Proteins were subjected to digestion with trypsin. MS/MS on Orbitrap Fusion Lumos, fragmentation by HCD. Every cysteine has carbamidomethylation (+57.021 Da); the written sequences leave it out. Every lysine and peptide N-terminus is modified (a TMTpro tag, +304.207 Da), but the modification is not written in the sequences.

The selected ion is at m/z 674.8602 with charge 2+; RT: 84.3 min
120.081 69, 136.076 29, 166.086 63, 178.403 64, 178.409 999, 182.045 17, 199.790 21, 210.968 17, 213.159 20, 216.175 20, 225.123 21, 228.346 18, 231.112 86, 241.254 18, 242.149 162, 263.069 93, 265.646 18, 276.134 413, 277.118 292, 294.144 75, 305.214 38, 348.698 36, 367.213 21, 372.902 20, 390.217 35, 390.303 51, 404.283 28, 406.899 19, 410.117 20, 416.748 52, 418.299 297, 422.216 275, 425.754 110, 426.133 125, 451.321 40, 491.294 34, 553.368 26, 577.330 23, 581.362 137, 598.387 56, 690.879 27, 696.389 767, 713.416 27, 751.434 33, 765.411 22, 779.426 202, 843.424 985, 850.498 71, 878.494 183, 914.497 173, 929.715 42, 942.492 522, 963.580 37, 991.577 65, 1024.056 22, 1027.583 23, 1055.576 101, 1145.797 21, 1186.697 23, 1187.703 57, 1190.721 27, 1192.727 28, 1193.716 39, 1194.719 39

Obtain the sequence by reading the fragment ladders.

Charge 2+ and m/z 674.8602 put the neutral mass of the precursor at 1347.706 Da.

b ions: N-terminus first, starting mass one proton (1.007):
b1 418.299: +417.292 = L/I with the terminal +304.21
b2 581.362: +163.063 = Y
b3 696.389: +115.027 = D
b4 843.424: +147.035 = M(+15.99)
b5 942.492: +99.068 = V
b6 1055.576: +113.084 = L/I
(MH+ - H2O) less the final b ion: 275.13 = maybe F + Q; order not shown

Putting the steps together: LYDM(ox)VL{275.13}. This is not a full sequence. I and L are not distinguished.

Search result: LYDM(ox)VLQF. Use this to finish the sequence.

Gap 275.13 -> QF (275.127)
The peptide's calculated mass is 1347.707 Da.

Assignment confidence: 99%
Fragment matches:
b4 843.42
b3 696.39
b5 942.49
y2-H2O 276.13
b1 418.30
y2-NH3 277.12
b4-CH4SO 779.43
b5-CH4SO 878.49
a5 914.50
int. LQ 242.15
b2 581.36
int. YDM(ox) 426.13
b6 1055.58
int. DM(ox) 263.07
y2 294.14
Imm-F 120.08
b6-CH4SO 991.58
y1 166.09
a1 390.30
intact tag 305.21
Imm-Y 136.08
a2 553.37
a6 1027.58
int. VL 213.16